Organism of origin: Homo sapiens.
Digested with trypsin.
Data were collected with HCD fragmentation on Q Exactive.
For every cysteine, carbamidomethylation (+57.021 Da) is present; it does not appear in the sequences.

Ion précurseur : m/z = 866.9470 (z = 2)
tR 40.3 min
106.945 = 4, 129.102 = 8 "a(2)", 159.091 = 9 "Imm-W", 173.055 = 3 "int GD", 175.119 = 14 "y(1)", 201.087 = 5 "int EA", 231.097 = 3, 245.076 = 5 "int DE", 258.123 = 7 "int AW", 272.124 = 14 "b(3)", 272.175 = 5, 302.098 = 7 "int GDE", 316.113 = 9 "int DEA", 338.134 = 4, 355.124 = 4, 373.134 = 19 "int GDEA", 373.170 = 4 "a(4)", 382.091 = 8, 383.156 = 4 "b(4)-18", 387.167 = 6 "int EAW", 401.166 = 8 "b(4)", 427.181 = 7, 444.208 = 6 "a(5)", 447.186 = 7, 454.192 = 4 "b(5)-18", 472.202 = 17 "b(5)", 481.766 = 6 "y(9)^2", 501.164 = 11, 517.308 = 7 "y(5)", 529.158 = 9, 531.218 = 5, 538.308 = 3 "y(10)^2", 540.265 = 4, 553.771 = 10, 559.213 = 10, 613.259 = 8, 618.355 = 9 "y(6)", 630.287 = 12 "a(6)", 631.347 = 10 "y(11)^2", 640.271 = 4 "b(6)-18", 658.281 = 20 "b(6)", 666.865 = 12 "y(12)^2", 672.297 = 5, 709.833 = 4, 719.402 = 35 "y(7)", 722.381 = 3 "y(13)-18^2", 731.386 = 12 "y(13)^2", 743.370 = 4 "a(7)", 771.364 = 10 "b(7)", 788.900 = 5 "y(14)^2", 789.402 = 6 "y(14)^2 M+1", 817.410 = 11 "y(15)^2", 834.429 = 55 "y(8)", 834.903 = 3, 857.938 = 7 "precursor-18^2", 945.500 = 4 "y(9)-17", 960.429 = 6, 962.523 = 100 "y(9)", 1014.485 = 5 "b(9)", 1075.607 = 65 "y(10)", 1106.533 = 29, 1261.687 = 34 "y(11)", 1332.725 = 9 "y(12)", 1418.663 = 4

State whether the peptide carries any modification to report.
No, none.

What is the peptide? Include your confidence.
{"VGDEAWIKDTTGTALR": "confident"}

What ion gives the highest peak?
Peak m/z 962.523 -> y(9): the last 9 residues (KDTTGTALR), charge 1+.